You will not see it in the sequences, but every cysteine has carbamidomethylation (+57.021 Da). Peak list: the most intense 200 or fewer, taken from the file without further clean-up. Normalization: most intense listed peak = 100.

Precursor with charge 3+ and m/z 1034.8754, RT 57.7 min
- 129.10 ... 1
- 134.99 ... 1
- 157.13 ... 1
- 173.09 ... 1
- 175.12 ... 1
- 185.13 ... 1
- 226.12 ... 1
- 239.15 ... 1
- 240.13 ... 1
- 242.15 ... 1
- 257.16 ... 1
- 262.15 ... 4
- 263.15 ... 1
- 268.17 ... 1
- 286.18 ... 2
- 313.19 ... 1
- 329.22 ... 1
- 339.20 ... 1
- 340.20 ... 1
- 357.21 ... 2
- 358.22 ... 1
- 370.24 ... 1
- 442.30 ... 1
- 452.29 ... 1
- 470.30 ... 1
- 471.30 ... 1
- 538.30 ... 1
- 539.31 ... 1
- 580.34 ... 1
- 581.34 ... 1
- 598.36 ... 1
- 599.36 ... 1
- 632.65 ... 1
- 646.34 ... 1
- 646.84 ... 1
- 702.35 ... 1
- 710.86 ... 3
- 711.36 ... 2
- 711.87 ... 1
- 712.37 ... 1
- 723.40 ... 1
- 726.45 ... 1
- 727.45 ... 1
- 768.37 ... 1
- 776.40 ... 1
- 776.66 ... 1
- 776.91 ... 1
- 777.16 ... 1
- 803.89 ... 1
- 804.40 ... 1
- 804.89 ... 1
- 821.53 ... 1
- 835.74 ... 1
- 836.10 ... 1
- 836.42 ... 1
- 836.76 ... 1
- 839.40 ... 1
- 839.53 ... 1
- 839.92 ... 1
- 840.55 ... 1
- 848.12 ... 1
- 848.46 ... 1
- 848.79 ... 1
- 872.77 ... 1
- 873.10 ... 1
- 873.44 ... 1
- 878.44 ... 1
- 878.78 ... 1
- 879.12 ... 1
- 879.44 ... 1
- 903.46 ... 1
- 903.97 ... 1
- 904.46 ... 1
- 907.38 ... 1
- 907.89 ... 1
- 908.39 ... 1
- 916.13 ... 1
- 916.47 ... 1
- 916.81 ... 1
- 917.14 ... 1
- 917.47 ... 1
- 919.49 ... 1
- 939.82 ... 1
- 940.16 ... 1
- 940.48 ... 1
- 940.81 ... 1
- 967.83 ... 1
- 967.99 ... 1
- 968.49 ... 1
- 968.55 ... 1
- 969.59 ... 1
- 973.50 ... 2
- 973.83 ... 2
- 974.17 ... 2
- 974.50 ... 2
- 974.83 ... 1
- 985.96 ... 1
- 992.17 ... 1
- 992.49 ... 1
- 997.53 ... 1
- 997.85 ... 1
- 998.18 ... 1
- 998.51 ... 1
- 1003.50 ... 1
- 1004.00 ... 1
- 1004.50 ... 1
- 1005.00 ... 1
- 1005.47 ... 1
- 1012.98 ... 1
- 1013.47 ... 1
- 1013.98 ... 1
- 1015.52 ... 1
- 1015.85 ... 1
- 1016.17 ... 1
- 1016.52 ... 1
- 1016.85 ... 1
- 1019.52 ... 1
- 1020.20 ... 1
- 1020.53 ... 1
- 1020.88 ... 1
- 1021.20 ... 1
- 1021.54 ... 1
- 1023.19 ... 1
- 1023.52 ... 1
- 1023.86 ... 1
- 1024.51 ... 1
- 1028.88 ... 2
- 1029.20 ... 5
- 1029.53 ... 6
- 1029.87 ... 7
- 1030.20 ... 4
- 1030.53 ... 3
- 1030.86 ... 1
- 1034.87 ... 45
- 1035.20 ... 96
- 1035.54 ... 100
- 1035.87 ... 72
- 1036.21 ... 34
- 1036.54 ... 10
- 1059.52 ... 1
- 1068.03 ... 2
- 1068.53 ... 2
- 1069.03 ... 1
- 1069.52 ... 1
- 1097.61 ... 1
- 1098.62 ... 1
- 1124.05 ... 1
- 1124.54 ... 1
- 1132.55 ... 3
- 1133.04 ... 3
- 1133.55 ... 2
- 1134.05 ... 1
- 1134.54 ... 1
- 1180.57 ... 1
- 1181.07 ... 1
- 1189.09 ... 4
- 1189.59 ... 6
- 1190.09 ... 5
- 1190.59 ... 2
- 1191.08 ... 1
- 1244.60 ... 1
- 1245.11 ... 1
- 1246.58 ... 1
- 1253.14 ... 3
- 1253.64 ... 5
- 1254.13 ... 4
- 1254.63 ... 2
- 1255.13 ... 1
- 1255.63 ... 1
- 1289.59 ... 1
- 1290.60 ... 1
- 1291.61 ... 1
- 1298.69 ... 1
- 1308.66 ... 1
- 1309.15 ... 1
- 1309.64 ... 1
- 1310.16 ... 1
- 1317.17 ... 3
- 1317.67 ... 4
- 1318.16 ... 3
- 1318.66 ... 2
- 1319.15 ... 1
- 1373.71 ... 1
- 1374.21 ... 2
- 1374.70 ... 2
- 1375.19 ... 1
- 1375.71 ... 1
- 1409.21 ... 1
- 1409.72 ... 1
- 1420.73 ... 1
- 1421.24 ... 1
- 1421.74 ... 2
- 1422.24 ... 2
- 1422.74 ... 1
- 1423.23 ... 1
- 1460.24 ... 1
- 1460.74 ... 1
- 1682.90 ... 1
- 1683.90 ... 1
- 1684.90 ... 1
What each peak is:
* 175.12 = y1 +R
* 262.15 = y2 +S
* 919.49 = y8
* 538.30 = y9^2 +R
* 646.34 = y11^2 +SE
* 1420.73 = y12 +E
* 710.86 = y12^2
* 768.37 = y13^2 +D
* 803.89 = y14^2 +A
* 839.40 = y15^2 +A
* 903.46 = y16^2 +K
* 967.99 = y17^2 +E
* 1003.50 = y18^2 +A
* 1068.03 = y19^2 +E
* 1132.55 = y20^2 +E
* 1189.09 = y21^2 +L
* 1253.14 = y22^2 +K
* 1317.17 = y23^2 +Q
* 1373.71 = y24^2 +L
* 1409.21 = y25^2 +A
* 939.82 = y25^3
* 973.50 = y26^3 +T
* 185.13 = b2 +LA
* 286.18 = b3 +T
* 357.21 = b4 +A
* 470.30 = b5 +L
* 598.36 = b6 +Q
* 726.45 = b7 +K
* 839.53 = b8 +L
* 1097.61 = b10 +EE
* 1682.90 = b16
* 1421.24 = b26^2
* 702.35 = y12-NH3^2
* 1059.52 = y19-NH3^2
* 1180.57 = y21-NH3^2
* 1244.60 = y22-NH3^2
* 1308.66 = y23-NH3^2
* 268.17 = b3-H2O
* 339.20 = b4-H2O
* 452.29 = b5-H2O
* 580.34 = b6-H2O
* 581.34 = b6-NH3
* 821.53 = b8-H2O
* 157.13 = a2
* 329.22 = a4
* 442.30 = a5
* 1028.88 = precursor-H2O^3
* 1029.20 = precursor-NH3^3
* 1034.87 = precursor^3
* 173.09 = int(AT)
* 242.15 = int(LQ)
* 257.16 = int(QK)
* 313.19 = int(ALQ)
* 370.24 = int(LQK)
* 263.15 = y2 iso1
* 340.20 = b4-H2O iso1
* 358.22 = b4 iso1
* 471.30 = b5 iso1
* 599.36 = b6 iso1
* 646.84 = y11^2 iso1
* 711.36 = y12^2 iso1
* 711.87 = y12^2 iso2
* 712.37 = y12^2 iso3
* 727.45 = b7 iso1
* 804.40 = y14^2 iso1
* 903.97 = y16^2 iso1
* 968.49 = y17^2 iso1
* 973.83 = y26^3 iso1
* 974.17 = y26^3 iso2
* 974.50 = y26^3 iso3
* 1004.00 = y18^2 iso1
* 1004.50 = y18^2 iso2
* 1005.00 = y18^2 iso3
* 1029.53 = precursor-NH3^3 iso1
* 1029.87 = precursor-NH3^3 iso2
* 1030.20 = precursor-NH3^3 iso3
* 1035.20 = precursor^3 iso1
* 1035.54 = precursor^3 iso2
* 1035.87 = precursor^3 iso3
* 1068.53 = y19^2 iso1
* 1069.03 = y19^2 iso2
* 1098.62 = b10 iso1
* 1133.04 = y20^2 iso1
* 1133.55 = y20^2 iso2
* 1134.05 = y20^2 iso3
* 1181.07 = y21-NH3^2 iso1
* 1189.59 = y21^2 iso1
* 1190.09 = y21^2 iso2
* 1190.59 = y21^2 iso3
* 1245.11 = y22-NH3^2 iso1
* 1253.64 = y22^2 iso1
* 1254.13 = y22^2 iso2
* 1254.63 = y22^2 iso3
* 1309.15 = y23-NH3^2 iso1
* 1309.64 = y23-NH3^2 iso2
* 1317.67 = y23^2 iso1
* 1318.16 = y23^2 iso2
* 1318.66 = y23^2 iso3
* 1374.21 = y24^2 iso1
* 1409.72 = y25^2 iso1
* 1421.74 = b26^2 iso1
* 1422.24 = b26^2 iso2
* 1422.74 = b26^2 iso3
* 1683.90 = b16 iso1
* 1684.90 = b16 iso2
Shortlist: {"LATALQKLEEAEKAADESERGMKVIESR": "very high"}
Elemental formula: C130H224N38O47S
Mass error: +0.5 ppm
Explained intensity: 82%
Backbone bonds with an ion: 20 of 27

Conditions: Taxon: Homo sapiens. Recorded for this sample: run type: fraction series; material: ureter tissue; clinical group: healthy; extract: whole tissue protein extract, OFFGel isoelectric focusing prefractionation, tryptic digest; method: Q Exactive, 120 min reversed-phase gradient, DDA; fraction: OFFGel fraction 2. The protease here was trypsin. Spectra were acquired by HCD fragmentation.